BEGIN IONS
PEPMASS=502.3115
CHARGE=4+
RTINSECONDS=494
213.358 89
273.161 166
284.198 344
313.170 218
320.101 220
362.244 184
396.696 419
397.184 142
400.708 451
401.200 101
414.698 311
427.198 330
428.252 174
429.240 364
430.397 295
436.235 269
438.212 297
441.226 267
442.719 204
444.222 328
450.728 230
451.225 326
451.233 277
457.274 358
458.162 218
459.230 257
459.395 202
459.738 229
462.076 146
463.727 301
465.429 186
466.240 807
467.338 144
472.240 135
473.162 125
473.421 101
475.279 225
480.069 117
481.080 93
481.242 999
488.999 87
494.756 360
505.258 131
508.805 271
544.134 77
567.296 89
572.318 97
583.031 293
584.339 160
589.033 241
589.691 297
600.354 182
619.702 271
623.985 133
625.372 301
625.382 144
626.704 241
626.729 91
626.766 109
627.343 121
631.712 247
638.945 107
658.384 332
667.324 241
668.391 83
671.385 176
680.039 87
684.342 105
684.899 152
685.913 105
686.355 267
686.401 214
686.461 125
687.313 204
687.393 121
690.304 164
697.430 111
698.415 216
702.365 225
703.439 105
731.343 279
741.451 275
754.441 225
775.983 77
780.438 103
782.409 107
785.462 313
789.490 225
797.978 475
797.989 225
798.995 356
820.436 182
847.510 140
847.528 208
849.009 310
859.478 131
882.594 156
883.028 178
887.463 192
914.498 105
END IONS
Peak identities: y3 = 362.244, y7 = 785.462, y8 = 914.498, y10^2+ = 572.318, y12^2+ = 684.899, y13^2+ = 741.451, y14^2+ = 797.989, y15^2+ = 847.528, y16^2+ = 883.028, y16^3+ = 589.033, y17^3+ = 631.712
Rank 1: IQAVLLPKKTESHKAKSK
Estimated probability: 90%
Formula: C90H160N26O25 | Mass error: +6.0 ppm | Matched intensity: 10% | Bond coverage: 10 of 17 | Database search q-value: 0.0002 | Source protein: Histone H2A type 2-C (H2ac20, Q64523) | Location: 112-129 | Stretches of unproven order: P7-K8, K9-T10, S12-A15, K16-K18

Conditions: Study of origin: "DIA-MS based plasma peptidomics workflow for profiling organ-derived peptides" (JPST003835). Biological source: Mus musculus. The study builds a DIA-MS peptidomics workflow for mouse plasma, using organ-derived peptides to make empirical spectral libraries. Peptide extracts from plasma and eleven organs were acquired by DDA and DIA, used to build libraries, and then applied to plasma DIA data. Conditions of this sample: material: liver; extract: endogenous peptide extract. Sample preparation did not include digestion with a protease. Acquisition was done on timsTOF HT.